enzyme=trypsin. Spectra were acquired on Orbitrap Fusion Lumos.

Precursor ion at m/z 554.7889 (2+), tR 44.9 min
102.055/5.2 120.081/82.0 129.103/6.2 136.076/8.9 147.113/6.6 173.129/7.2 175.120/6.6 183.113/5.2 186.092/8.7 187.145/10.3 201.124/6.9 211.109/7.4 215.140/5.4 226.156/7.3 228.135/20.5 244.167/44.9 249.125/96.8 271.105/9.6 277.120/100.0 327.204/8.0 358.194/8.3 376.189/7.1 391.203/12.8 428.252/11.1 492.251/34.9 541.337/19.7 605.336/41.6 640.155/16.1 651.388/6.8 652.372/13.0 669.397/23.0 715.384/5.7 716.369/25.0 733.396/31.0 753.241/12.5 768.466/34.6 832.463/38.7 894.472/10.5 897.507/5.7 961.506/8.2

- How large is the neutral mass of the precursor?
  1107.563 Da, found by subtracting 1.00728 from the m/z and multiplying the difference by 2.

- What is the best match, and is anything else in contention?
  FEVQITM(ox)PK, probability 99%

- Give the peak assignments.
  147.113: y1; 244.167: y2; 391.203: y3; 492.251: y4; 605.336: y5; 733.396: y6; 832.463: y7; 961.506: y8; 277.120: b2; 376.189: b3; 129.103: y1-H2O; 226.156: y2-H2O; 327.204: y3-CH4SO; 428.252: y4-CH4SO; 541.337: y5-CH4SO; 669.397: y6-CH4SO; 715.384: y6-H2O; 716.369: y6-NH3; 358.194: y6-H2O^2; 768.466: y7-CH4SO; 897.507: y8-CH4SO; 249.125: a2; 187.145: int(IT-CO); 215.140: int(IT); 228.135: int(VQ); 102.055: imm E; 120.081: imm F

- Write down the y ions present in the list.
  y1, y2, y3, y4, y5, y6, y7 and y8.

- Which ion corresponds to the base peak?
  m/z 277.120 is labelled b2, which refers to the first 2 residues (FE), charge 1+.

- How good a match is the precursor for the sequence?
  The theoretical value, m/z 554.7890, yields a relative error of -0.2 ppm.

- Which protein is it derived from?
  Alpha-2-macroglobulin (LOC113922167, A0A6J2D0A8), residues 229 to 237.